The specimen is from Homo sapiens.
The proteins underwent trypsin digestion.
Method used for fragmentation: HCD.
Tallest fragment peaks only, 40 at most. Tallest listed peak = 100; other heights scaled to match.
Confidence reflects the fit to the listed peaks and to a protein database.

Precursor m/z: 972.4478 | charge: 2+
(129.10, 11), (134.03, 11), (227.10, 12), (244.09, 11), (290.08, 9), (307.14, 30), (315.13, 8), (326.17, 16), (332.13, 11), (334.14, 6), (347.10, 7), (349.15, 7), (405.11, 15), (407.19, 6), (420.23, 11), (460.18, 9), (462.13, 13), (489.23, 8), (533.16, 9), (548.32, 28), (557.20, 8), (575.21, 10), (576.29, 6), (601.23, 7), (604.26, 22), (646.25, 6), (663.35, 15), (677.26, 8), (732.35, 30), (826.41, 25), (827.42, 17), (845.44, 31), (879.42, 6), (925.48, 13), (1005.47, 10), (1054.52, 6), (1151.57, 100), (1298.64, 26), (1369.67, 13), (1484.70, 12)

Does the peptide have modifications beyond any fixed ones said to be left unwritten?
Reportable modification: yes; carbamidomethylation on C3, deamidation on Q4 and carbamidomethylation on C15.

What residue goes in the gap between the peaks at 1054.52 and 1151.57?
They sit 97.05 apart, and that matches proline (P) (residue mass 97.05).

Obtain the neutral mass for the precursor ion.
The expression (m/z − 1.00728) × 2 evaluates to 1942.881 Da.

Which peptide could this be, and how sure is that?
- LGC(+57.02)Q(+0.98)DAFPEVYDKIC(+57.02)K	99%

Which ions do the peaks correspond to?
1151.57 y9
732.35 int. PEVYDK
307.14 y2
548.32 y4
1298.64 y10
826.41 y6
604.26 int. PEVYD
326.17 int. PEV
405.11 int. C(+57.02)Q(+0.98)D
663.35 y5
462.13 int. GC(+57.02)Q(+0.98)D
925.48 y7
1369.67 y11
1484.70 y12
227.10 int. PE
420.23 y3
129.10 y1-H2O
575.21 b5
290.08 int. C(+57.02)Q(+0.98)
460.18 b4
489.23 int. PEVY
557.20 b5-H2O
347.10 int. GC(+57.02)Q(+0.98)
1054.52 y8
334.14 int. DAF
576.29 y9(2+)
646.25 b6
407.19 int. YDK

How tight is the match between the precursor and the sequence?
Against the calculated m/z of 972.4475, the error is +0.3 ppm.

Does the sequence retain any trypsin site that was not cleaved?
Yes: after K13 (1 in all).

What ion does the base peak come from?
The signal at m/z 1151.57 is annotated y9: the last 9 residues (PEVYDKICK), charge 1+.